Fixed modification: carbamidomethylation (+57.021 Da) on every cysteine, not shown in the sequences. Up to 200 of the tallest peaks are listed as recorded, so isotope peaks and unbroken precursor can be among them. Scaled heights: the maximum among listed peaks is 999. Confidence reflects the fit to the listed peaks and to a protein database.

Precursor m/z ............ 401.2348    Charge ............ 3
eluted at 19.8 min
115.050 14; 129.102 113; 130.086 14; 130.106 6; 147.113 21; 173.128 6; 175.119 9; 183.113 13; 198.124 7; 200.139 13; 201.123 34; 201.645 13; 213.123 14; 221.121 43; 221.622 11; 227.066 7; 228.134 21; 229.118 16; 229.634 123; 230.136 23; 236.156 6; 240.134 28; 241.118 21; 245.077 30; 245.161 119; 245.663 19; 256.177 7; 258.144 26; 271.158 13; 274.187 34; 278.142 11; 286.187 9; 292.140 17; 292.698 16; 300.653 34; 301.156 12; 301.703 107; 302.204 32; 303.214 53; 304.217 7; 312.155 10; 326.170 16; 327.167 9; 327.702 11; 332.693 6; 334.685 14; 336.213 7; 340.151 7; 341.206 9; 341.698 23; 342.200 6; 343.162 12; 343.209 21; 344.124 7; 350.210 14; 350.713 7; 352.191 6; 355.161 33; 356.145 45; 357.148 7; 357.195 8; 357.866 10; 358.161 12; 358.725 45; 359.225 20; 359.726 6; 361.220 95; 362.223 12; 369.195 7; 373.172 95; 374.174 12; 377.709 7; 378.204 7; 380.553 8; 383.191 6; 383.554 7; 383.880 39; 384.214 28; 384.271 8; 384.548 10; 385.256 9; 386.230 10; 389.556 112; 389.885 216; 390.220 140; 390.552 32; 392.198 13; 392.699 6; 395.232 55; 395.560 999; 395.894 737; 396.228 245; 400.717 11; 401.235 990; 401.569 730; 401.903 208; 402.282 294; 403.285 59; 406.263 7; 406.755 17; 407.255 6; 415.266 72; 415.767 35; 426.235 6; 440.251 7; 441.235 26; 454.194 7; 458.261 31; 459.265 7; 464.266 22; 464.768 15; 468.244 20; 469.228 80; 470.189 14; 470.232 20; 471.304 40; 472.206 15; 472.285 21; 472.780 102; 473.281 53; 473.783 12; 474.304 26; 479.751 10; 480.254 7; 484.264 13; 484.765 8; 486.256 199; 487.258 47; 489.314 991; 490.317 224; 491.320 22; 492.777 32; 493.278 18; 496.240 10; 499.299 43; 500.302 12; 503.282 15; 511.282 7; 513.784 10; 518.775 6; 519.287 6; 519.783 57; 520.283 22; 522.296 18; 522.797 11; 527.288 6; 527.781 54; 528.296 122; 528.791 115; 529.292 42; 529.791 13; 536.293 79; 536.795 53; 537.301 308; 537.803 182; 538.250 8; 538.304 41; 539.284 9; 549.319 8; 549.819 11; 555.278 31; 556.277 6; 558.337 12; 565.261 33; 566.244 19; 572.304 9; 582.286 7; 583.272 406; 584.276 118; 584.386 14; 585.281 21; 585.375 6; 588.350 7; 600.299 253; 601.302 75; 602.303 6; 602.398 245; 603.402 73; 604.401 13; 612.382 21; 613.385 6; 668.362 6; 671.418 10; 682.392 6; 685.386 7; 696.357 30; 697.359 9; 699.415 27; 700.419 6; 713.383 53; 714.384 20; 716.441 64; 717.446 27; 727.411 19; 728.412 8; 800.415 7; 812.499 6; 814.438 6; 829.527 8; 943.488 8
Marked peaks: {"147.113": "y1", "303.214": "y2", "201.645": "y3++", "489.314": "y4", "245.161": "y4++", "602.398": "y5", "301.703": "y5++", "716.441": "y6", "358.725": "y6++", "829.527": "y7", "415.266": "y7++", "472.780": "y8++", "537.301": "y9++", "258.144": "b2", "373.172": "b3", "486.256": "b4", "600.299": "b5", "300.653": "b5++", "713.383": "b6", "357.195": "b6++", "800.415": "b7", "528.296": "b9++", "129.102": "y1-H2O", "130.086": "y1-NH3", "286.187": "y2-NH3", "384.271": "y3-H2O", "385.256": "y3-NH3", "471.304": "y4-H2O", "472.285": "y4-NH3", "236.156": "y4-H2O++", "584.386": "y5-H2O", "585.375": "y5-NH3", "292.698": "y5-H2O++", "699.415": "y6-NH3", "350.210": "y6-NH3++", "812.499": "y7-NH3", "406.263": "y7-H2O++", "406.755": "y7-NH3++", "464.266": "y8-NH3++", "240.134": "b2-H2O", "241.118": "b2-NH3", "355.161": "b3-H2O", "356.145": "b3-NH3", "468.244": "b4-H2O", "469.228": "b4-NH3", "582.286": "b5-H2O", "583.272": "b5-NH3", "292.140": "b5-NH3++", "696.357": "b6-NH3", "392.198": "b7-NH3++", "441.235": "b8-H2O++", "519.287": "b9-H2O++", "519.783": "b9-NH3++", "458.261": "a4", "572.304": "a5", "685.386": "a6", "395.232": "precursor-H2O+++", "395.560": "precursor-NH3+++", "401.235": "precursor+++", "173.128": "LS-CO internal", "183.113": "LS-H2O internal", "200.139": "IN-CO internal", "201.123": "LS internal", "227.066": "ED-H2O internal", "228.134": "IN internal", "229.118": "DI internal", "245.077": "ED internal", "256.177": "VR internal", "340.151": "EDI-H2O internal", "343.162": "DIN internal", "343.209": "SVR internal", "358.161": "EDI internal", "472.206": "EDIN internal", "130.106": "y1-H2O iso1", "245.663": "y4++ iso1", "301.156": "b5++ iso1", "302.204": "y5++ iso1", "304.217": "y2 iso1", "350.713": "y6-NH3++ iso1", "357.148": "b3-NH3 iso1", "359.225": "y6++ iso1", "359.726": "y6++ iso2", "374.174": "b3 iso1", "392.699": "b7-NH3++ iso1", "395.894": "precursor-NH3+++ iso1", "396.228": "precursor-NH3+++ iso2", "401.569": "precursor+++ iso1", "401.903": "precursor+++ iso2", "407.255": "y7-NH3++ iso1", "415.767": "y7++ iso1", "459.265": "a4 iso1", "464.768": "y8-NH3++ iso1", "470.232": "b4-NH3 iso1", "473.281": "y8++ iso1", "473.783": "y8++ iso2", "487.258": "b4 iso1", "490.317": "y4 iso1", "491.320": "y4 iso2", "520.283": "b9-NH3++ iso1", "537.803": "y9++ iso1", "538.304": "y9++ iso2", "584.276": "b5-NH3 iso1", "585.281": "b5-NH3 iso2", "601.302": "b5 iso1", "602.303": "b5 iso2", "603.402": "y5 iso1", "604.401": "y5 iso2", "697.359": "b6-NH3 iso1", "700.419": "y6-NH3 iso1", "714.384": "b6 iso1", "717.446": "y6 iso1"}
Peptide call: KEDINLSVRK
Match probability: 99%
Formula: C51H92N16O17 | Observed mass: 1200.683 Da

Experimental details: Ion dissociation was performed by HCD. The peptides are synthetic standards.